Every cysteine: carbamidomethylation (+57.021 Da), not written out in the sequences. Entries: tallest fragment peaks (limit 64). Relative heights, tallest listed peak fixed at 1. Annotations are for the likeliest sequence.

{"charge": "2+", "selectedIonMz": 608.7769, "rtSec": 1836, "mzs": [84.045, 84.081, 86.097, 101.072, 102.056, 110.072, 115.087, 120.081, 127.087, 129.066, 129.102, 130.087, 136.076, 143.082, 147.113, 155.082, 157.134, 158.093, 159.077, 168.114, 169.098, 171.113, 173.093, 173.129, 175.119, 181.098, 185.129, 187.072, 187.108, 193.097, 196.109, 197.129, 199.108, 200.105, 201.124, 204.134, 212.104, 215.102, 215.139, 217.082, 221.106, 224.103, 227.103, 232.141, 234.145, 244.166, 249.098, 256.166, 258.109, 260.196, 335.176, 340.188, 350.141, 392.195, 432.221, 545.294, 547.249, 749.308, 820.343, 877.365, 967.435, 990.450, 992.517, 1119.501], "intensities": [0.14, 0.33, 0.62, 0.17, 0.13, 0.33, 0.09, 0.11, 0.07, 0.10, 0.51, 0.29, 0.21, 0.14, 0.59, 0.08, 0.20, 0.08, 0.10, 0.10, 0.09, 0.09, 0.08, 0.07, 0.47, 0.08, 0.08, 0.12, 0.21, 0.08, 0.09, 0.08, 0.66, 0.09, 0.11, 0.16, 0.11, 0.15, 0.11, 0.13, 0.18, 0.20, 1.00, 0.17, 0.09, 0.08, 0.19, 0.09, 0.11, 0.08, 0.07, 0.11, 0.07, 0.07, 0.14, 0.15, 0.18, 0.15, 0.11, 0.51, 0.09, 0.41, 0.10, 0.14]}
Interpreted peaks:
| m/z | ion |
|---|---|
| 175.12 | y1 +R |
| 232.14 | y2 +G |
| 432.22 | y4 +AE |
| 547.25 | y5 +D |
| 749.31 | y7 +SD |
| 820.34 | y8 +A |
| 877.37 | y9 +G |
| 990.45 | y10 +I |
| 1119.50 | y11 +E |
| 227.10 | b2 +PE |
| 340.19 | b3 +I |
| 158.09 | y1-NH3 |
| 199.11 | a2 |
| 258.11 | int AEG |
| 84.05 | imm E-H2O |
| 86.10 | imm L/I |
| 102.06 | imm E |
Top hit: PEIGASDDAEGR
Estimated confidence: confident, 99%
Mods: none
Formula: C48H77N15O22
Monoisotopic mass: 1215.5368 Da
Precursor mass error: +2.0 ppm
Explained intensity: 43%
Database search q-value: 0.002
Measured neutral mass: 1215.539 Da

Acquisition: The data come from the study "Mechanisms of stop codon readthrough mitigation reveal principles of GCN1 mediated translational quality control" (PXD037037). Species in the dataset: Caenorhabditis elegans and Homo sapiens. The protease used was trypsin. Instrument: Q Exactive HF (fragmentation by HCD).